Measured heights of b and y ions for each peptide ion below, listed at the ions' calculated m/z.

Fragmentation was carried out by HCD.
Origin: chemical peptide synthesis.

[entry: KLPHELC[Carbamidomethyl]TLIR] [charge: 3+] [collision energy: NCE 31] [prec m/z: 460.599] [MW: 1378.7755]
# peak_mz  Rel. Int.  annotation
1041.55  4  y8
904.49  39  y7
775.45  33  y6
718.42  8  b6
662.37  54  y5
626.35  29  y10(2+)
603.34  12  b10(2+)
569.81  100  y9(2+)
521.28  72  y8(2+)
502.33  42  y4
476.30  8  b4
401.29  15  y3
359.72  9  b6(2+)
339.24  1  b3
303.17  29  b5(2+)
288.20  38  y2
251.67  3  y4(2+)
242.19  11  b2
238.65  13  b4(2+)
201.15  5  y3(2+)
175.12  78  y1
121.60  1  b2(2+)
$$$$

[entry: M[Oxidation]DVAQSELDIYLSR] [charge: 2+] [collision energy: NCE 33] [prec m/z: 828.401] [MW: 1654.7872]
# peak_mz  Rel. Int.  annotation
1481.68  30  b13
1294.66  58  y11
1223.63  23  y10
1095.57  45  y9
1008.54  14  y8
879.49  12  y7
766.41  10  y6
651.38  22  y5
548.29  14  y9(2+)
538.30  15  y4
433.18  9  b4
375.24  6  y3
362.14  53  b3
263.07  43  b2
175.12  100  y1
$$$$

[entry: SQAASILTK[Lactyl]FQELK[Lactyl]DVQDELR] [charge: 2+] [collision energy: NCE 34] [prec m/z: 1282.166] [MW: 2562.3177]
# peak_mz  Rel. Int.  annotation
1892.96  49  y14
1791.91  40  y13
1591.80  100  y12
1444.73  27  y11
1316.67  52  y10
1187.63  39  y9
1074.54  45  y8
874.43  46  y7
759.40  69  y6
660.33  19  y5
558.29  10  b6
532.27  17  y4
445.20  15  b5
417.25  45  y3
358.17  13  b4
288.20  36  y2
287.14  56  b3
216.10  46  b2
175.12  42  y1
$$$$

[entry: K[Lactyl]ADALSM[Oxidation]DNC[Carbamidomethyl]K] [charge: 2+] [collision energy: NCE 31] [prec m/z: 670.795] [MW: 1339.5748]
# peak_mz  Rel. Int.  annotation
571.31  6  b5
536.21  2  y4
458.22  26  b4
387.19  55  b3
307.14  3  y2
272.16  100  b2
147.11  33  y1
$$$$

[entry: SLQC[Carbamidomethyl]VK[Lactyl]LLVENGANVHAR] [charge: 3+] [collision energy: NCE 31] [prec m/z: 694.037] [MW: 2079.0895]
# peak_mz  Rel. Int.  annotation
1492.82  3  y13
1292.71  16  y12
1179.62  34  y11
1066.54  44  y10
967.47  63  y9
953.50  4  b17(2+)
917.98  2  b16(2+)
838.43  59  y8
796.45  11  y14(2+)
788.40  5  b6
746.92  17  y13(2+)
724.38  44  y7
678.86  1  b11(2+)
667.36  13  y6
646.86  7  y12(2+)
621.84  2  b10(2+)
596.33  21  y5
590.32  5  y11(2+)
533.77  14  y10(2+)
484.24  16  y9(2+)
482.28  15  y4
419.72  19  y8(2+)
394.70  4  b6(2+)
383.21  53  y3
362.70  5  y7(2+)
334.19  7  y6(2+)
329.18  34  b3
298.67  6  y5(2+)
246.16  21  y2
241.65  1  y4(2+)
201.12  100  b2
175.12  36  y1
$$$$

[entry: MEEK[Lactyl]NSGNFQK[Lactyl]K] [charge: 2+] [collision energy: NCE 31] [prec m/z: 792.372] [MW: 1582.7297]
# peak_mz  Rel. Int.  annotation
1452.70  2  y11
1323.65  23  y10
1194.61  21  y9
1109.46  4  b9
994.50  84  y8
962.39  4  b8
880.45  78  y7
848.35  4  b7
662.33  7  y10(2+)
622.36  33  y4
619.26  1  b10(2+)
590.25  23  b4
475.29  33  y3
397.21  3  y6(2+)
390.13  41  b3
347.23  91  y2
261.09  100  b2
147.11  58  y1
$$$$

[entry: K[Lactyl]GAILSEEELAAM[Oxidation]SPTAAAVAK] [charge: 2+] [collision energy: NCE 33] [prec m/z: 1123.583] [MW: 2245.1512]
# peak_mz  Rel. Int.  annotation
1691.82  12  y17
1604.78  5  y16
1475.74  5  y15
1346.70  11  y14
1217.66  10  y13
1104.57  21  y12
1033.53  20  y11
962.50  11  y10
815.46  15  y9
728.43  21  y8
555.35  7  b5
530.33  5  y6
459.29  9  y5
442.27  30  b4
388.26  10  y4
329.18  100  b3
317.22  10  y3
258.14  23  b2
218.15  11  y2
147.11  10  y1
$$$$

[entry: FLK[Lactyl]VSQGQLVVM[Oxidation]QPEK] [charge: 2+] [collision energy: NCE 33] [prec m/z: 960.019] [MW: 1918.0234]
# peak_mz  Rel. Int.  annotation
1458.76  15  y13
1359.69  37  y12
1144.60  17  y10
846.44  17  y7
747.37  20  y6
648.30  21  y5
560.34  5  b4
501.27  8  y4
461.28  100  b3
373.21  35  y3
276.16  4  y2
261.16  13  b2
147.11  29  y1
$$$$